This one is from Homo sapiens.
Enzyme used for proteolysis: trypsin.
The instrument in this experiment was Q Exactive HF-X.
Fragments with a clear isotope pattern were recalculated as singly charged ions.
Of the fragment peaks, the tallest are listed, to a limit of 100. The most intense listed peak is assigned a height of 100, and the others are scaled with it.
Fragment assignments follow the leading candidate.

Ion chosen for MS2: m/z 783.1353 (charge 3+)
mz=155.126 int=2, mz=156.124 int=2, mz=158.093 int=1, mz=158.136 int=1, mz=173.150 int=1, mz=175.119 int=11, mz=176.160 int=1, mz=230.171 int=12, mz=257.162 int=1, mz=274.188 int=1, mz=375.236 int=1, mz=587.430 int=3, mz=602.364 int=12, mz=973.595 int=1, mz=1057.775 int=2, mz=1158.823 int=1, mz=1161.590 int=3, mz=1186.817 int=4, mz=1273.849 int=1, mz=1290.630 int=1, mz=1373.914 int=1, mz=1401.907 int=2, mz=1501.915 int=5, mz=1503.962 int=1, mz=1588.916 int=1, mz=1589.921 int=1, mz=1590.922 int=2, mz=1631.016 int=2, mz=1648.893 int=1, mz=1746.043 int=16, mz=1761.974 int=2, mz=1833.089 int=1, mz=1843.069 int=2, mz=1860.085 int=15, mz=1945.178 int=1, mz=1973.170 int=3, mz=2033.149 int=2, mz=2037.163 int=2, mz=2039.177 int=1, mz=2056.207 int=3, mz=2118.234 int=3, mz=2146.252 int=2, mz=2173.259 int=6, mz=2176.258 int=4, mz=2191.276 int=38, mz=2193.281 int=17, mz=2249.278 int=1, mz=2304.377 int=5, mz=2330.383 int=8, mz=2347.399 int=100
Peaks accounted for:
- 158.09: y1-NH3
- 175.12: y1
- 230.17: tag ion
- 257.16: y2-NH3
- 274.19: y2
- 375.24: y3
- 587.43: b1
- 602.36: y5
- 1057.78: b3
- 1158.82: a4
- 1161.59: y10
- 1186.82: b4
- 1273.85: b5
- 1290.63: y11
- 1373.91: a6
- 1401.91: b6
- 1631.02: b8
- 1746.04: b9
- 1843.07: b10-NH3
- 1860.09: b10
- 1945.18: a11
- 1973.17: b11
- 2056.21: b12-H2O
- 2347.40: parent
Candidate sequences:
* [TMT6plex]-K[TMT6plex]LK[TMT6plex]ESQTQDNITVR	0.99
Mods: a TMT 6/10/11-plex tag on the N-terminus, a TMT 6/10/11-plex tag on K1 and a TMT 6/10/11-plex tag on K3; Share of listed intensity explained: 64%; Bonds covered: 11 of 13